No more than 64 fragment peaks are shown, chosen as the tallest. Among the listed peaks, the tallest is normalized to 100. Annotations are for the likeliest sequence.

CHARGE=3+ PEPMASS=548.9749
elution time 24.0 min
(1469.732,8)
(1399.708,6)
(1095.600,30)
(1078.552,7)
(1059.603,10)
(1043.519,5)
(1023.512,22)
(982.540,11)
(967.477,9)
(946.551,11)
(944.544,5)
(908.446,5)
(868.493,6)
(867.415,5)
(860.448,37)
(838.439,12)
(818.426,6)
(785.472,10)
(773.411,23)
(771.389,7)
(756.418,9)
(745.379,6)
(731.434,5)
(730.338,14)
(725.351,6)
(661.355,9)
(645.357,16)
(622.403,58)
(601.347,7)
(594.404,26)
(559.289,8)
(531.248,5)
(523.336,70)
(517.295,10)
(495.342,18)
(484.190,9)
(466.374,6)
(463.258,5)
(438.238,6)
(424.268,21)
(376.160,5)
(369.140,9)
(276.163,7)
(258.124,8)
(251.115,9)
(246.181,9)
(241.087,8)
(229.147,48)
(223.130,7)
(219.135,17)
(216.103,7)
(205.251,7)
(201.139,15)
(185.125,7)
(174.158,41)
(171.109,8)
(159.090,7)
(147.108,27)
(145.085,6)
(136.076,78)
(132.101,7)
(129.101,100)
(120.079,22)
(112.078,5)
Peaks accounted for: {"y1-H2O": 129.101, "immonium Y": 136.076, "y2": 246.181, "b4": 424.268, "a5": 495.342, "b5": 523.336, "b6": 622.403, "y6": 645.357, "y7": 773.411, "b7": 785.472, "y8": 860.448, "b9-H2O": 982.540, "y9": 1023.512}
Peptide: RGPLVVYSQDNGLVK
Confidence in the match: confident, 99%
Modified residues: none | Monoisotopic mass: 1643.8995 Da | Precursor mass error: +2.0 ppm | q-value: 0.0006 | Precursor neutral mass: 1643.903 Da

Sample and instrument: Cleaved with trypsin.